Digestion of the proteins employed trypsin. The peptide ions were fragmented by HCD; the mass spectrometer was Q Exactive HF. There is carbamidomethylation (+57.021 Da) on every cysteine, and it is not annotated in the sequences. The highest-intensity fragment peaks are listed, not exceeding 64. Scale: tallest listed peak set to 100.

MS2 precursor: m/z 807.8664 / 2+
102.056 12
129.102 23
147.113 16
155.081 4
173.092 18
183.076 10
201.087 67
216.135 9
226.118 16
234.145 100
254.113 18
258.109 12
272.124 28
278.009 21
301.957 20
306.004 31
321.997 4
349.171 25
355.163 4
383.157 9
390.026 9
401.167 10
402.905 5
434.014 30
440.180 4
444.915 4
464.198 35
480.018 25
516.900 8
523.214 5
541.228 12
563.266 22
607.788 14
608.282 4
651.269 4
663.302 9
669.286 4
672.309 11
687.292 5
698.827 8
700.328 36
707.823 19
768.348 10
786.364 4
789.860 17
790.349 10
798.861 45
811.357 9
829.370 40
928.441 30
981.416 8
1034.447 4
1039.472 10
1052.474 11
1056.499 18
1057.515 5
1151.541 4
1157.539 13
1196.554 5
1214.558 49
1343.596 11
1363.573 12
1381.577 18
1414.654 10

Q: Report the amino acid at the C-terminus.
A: K (lysine).

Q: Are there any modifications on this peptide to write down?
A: The answer is no.

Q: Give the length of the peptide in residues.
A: A total of 15 residues.

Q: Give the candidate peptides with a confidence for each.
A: EAAEGTQVEHVDDSK - very strong, 99%

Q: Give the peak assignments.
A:
y2: 234.145
b2: 201.087
y11: 1214.558
parent-H2O²⁺: 798.861
y7: 829.370
y6: 700.328
y4: 464.198
y8: 928.441
b3: 272.124
y3: 349.171
y1-H2O: 129.102
y5: 563.266
y13²⁺: 707.823
y9: 1056.499
a2: 173.092
b3-H2O: 254.113
b13: 1381.577
y1: 147.113
y11²⁺: 607.788
y10: 1157.539
a1: 102.056
int(AEG): 258.109
b6-H2O: 541.228
b13-H2O: 1363.573
y12: 1343.596
y12²⁺: 672.309
b10: 1052.474
y13: 1414.654
b4: 401.167
y9-NH3: 1039.472
b8-H2O: 768.348
b2-H2O: 183.076
y2-H2O: 216.135
y7-H2O: 811.357
b4-H2O: 383.157
y12-H2O²⁺: 663.302
y13-H2O²⁺: 698.827
b7: 687.292
y11-H2O: 1196.554
b7-H2O: 669.286
b11: 1151.541
b5-H2O: 440.180
b8: 786.364
b10-H2O: 1034.447

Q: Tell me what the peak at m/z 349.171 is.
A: The ion y3 gives the peak at m/z 349.171; it corresponds to the last 3 residues (DSK), charge 1+.

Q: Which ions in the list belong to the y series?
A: y1, y2, y3, y4, y5, y6, y7, y8, y9, y10, y11, y12 and y13.

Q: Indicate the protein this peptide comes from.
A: Protein WVD2-like 5 (WDL5, Q94C48), residues 64 to 78; the same sequence is also encoded elsewhere (other genes: 2).